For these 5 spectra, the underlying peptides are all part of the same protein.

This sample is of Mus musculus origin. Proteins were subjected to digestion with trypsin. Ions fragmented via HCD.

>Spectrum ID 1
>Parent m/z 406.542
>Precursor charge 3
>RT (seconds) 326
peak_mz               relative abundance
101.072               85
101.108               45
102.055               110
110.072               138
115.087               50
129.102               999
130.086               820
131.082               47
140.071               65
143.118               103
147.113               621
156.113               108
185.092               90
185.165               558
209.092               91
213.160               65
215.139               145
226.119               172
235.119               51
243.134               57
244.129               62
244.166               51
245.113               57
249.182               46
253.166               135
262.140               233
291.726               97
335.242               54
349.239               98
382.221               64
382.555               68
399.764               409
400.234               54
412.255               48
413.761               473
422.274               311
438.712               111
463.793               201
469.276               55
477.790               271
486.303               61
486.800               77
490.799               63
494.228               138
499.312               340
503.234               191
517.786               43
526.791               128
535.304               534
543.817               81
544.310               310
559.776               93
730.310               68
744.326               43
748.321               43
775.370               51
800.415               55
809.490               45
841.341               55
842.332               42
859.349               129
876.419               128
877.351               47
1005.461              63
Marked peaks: {"immonium K": 101.11, "immonium E": 102.06, "y1-18": 129.10, "y1-17": 130.09, "y1": 147.11, "a2": 185.17, "b2": 213.16, "y2-18": 244.13, "y2-17": 245.11, "y2": 262.14, "y7(2+)": 438.71, "y8-18(2+)": 494.23, "y8(2+)": 503.23, "y9(2+)": 559.78, "y6": 775.37, "y7": 876.42, "y8": 1005.46}
Sequences that fit:
1) VIETNRENDK 99%

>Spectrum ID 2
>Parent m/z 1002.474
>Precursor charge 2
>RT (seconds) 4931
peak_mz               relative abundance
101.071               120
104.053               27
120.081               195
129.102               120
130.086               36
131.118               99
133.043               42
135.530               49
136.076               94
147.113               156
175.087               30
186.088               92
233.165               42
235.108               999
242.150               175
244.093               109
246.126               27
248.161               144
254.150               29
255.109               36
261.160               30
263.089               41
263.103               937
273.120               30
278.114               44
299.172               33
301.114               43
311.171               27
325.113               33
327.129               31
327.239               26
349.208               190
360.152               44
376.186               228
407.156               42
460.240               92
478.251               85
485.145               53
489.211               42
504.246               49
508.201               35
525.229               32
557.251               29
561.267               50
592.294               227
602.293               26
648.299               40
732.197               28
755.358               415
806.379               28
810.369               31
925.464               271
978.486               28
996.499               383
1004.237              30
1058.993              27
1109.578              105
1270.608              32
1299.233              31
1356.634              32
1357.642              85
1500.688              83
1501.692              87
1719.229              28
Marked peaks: {"immonium Q": 101.07, "immonium F": 120.08, "y1-18": 129.10, "y1-17": 130.09, "immonium C(cam)": 133.04, "immonium Y": 136.08, "y1": 147.11, "QG internal": 186.09, "FL-28 internal": 233.17, "a2": 235.11, "LQ internal": 242.15, "NE internal": 244.09, "y2": 248.16, "QGS-18 internal": 255.11, "FL internal": 261.16, "b2": 263.10, "QGS internal": 273.12, "YN internal": 278.11, "LQG internal": 299.17, "y3": 349.21, "QGSS internal": 360.15, "b3": 376.19, "YNE internal": 407.16, "y4-18": 460.24, "y4": 478.25, "b4": 504.25, "YNET internal": 508.20, "b5": 561.27, "y5": 592.29, "b6": 648.30, "y6": 755.36, "y8": 925.46, "y9-18": 978.49, "y9": 996.50, "y10": 1109.58, "y12": 1356.63, "y14": 1500.69, "y14 M+1": 1501.69}
Sequences that fit:
1) DFLQGSSC(cam)IAGIYNETTK 99%

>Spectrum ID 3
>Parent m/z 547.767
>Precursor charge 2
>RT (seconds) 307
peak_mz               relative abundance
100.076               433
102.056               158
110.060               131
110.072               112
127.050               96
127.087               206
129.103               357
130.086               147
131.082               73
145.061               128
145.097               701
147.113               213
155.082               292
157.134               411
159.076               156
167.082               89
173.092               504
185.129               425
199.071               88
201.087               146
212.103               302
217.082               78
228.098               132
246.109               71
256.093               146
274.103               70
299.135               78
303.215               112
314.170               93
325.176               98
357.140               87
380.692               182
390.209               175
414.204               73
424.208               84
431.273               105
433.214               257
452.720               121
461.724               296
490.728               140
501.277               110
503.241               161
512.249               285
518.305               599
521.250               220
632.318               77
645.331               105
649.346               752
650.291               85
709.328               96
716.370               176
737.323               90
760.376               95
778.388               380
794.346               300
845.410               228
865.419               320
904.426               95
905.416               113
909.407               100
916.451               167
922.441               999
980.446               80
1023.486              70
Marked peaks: {"immonium E": 102.06, "GS-18 internal": 127.05, "y1-18": 129.10, "y1-17": 130.09, "TG-28 internal": 131.08, "GS internal": 145.06, "a2": 145.10, "y1": 147.11, "b2-18": 155.08, "TG internal": 159.08, "b2": 173.09, "SE-18 internal": 199.07, "b3-18": 212.10, "SE internal": 217.08, "TGS-18 internal": 228.10, "TGS internal": 246.11, "GSE-18 internal": 256.09, "GSE internal": 274.10, "b4-18": 299.14, "y2": 303.22, "y5(2+)": 325.18, "y6-18(2+)": 380.69, "y7-18(2+)": 424.21, "y3": 431.27, "y7(2+)": 433.21, "y8-18(2+)": 452.72, "y8(2+)": 461.72, "y4-17": 501.28, "y9-18(2+)": 503.24, "y9(2+)": 512.25, "y4": 518.31, "y5-17": 632.32, "y5": 649.35, "y6-18": 760.38, "y6": 778.39, "y7": 865.42, "y8-18": 904.43, "y8-17": 905.42, "y8": 922.44, "y9": 1023.49}
Sequences that fit:
1) ATGSEMSQRK 99%

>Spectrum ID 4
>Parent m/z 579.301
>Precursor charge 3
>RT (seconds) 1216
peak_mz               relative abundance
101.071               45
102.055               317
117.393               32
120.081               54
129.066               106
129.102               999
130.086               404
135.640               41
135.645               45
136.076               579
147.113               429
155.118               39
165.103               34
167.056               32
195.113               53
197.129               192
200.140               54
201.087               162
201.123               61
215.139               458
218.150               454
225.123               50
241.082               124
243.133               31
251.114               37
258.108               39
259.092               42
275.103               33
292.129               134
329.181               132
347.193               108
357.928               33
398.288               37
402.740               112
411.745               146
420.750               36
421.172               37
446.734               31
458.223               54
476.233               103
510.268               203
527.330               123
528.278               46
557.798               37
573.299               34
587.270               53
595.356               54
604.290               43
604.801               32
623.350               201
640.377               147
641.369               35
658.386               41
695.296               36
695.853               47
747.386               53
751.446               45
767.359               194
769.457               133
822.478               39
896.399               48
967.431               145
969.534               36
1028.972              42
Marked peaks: {"immonium Q": 101.07, "a1": 102.06, "y1-18": 129.10, "y1-17": 130.09, "immonium Y": 136.08, "y1": 147.11, "y2-18": 200.14, "AE internal": 201.09, "y2-17": 201.12, "a2": 215.14, "y2": 218.15, "b2-18": 225.12, "EE-18 internal": 241.08, "b2": 243.13, "QE internal": 258.11, "EE internal": 259.09, "YQ internal": 292.13, "y3-18": 329.18, "y3": 347.19, "RLK internal": 398.29, "b7-18(2+)": 411.75, "b7(2+)": 420.75, "EYQ internal": 421.17, "y4-18": 458.22, "y4": 476.23, "b4-18": 510.27, "ERLK internal": 527.33, "b4": 528.28, "b9-18(2+)": 557.80, "p-18(3+)": 573.30, "y5-17": 587.27, "y5": 604.29, "b5-18": 623.35, "b5": 641.37, "y12(2+)": 747.39, "b6-18": 751.45, "y6": 767.36, "b6": 769.46, "b7-18": 822.48, "y7": 896.40, "y8": 967.43, "b8": 969.53}
Sequences that fit:
1) EIERLKAEYQEEAK 99%

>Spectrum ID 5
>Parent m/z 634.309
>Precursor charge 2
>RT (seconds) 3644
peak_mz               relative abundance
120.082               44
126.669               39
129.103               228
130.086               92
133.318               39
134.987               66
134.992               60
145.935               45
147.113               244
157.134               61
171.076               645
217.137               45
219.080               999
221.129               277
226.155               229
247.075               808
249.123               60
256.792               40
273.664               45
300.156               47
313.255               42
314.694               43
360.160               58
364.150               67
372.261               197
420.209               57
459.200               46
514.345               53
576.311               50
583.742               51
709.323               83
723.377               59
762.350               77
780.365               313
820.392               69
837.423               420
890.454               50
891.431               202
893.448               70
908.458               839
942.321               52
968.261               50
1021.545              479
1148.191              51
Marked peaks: {"immonium F": 120.08, "y1-18": 129.10, "y1-17": 130.09, "y1": 147.11, "a2": 219.08, "b2": 247.08, "b3": 360.16, "y4": 420.21, "y5": 576.31, "y6": 723.38, "y7-17": 820.39, "y7": 837.42, "y8-18": 890.45, "y8-17": 891.43, "y8": 908.46, "y9": 1021.55}
Sequences that fit:
1) DMLANFRGSEK 99%

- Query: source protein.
  Desmoplakin (Dsp, E9Q557).